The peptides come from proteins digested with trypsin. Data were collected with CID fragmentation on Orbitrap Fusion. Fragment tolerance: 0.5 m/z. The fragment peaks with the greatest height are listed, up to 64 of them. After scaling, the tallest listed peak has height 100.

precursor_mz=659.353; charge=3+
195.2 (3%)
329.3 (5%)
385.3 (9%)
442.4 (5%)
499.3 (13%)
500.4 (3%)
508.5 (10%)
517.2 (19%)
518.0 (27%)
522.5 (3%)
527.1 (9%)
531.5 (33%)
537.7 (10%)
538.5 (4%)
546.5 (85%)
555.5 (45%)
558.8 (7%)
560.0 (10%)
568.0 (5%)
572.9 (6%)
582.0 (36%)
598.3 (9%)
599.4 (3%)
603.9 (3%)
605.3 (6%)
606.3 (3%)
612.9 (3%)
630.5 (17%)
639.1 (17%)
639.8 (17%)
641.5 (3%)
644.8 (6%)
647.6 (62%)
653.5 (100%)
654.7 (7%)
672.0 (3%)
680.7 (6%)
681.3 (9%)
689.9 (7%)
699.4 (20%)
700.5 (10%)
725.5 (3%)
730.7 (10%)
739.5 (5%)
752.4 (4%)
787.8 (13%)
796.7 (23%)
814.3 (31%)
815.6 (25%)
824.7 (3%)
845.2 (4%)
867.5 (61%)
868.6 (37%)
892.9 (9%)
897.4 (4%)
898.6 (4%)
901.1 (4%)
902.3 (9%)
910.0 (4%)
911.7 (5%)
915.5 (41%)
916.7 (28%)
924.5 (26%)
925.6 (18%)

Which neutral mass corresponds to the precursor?
From (m/z − 1.00728) × 3 we get 1975.037 Da.

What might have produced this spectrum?
[TMT6plex]-VIYFDGHTDTVNPLR
Confidence: firm, 99%
Other possibilities: none

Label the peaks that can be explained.
- y3, 385.3
- y4, 499.3
- y5, 598.3
- y6, 699.4
- y7, 814.3
- y8, 915.5
- y9++, 527.1
- y10++, 555.5
- y11++, 612.9
- b1, 329.3
- b2, 442.4
- b3, 605.3
- b4, 752.4
- b5, 867.5
- b6, 924.5
- b7++, 531.5
- b8++, 582.0
- b9++, 639.8
- b10++, 689.9
- b11++, 739.5
- b12++, 796.7
- y9-H2O++, 518.0
- b9-H2O++, 630.5
- parent-H2O+++, 653.5
- y4 M+1, 500.4
- y5 M+1, 599.4
- b3 M+1, 606.3
- y6 M+1, 700.5
- b5 M+1, 868.6
- b6 M+1, 925.6

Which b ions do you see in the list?
b1, b2, b3, b4, b5, b6, b7, b8, b9, b10, b11 and b12.

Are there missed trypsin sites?
There are none.

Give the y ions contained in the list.
y3, y4, y5, y6, y7, y8, y9, y10 and y11.

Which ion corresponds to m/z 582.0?
m/z 582.0 is b8++: the first 8 residues (VIYFDGHT), charge 2+.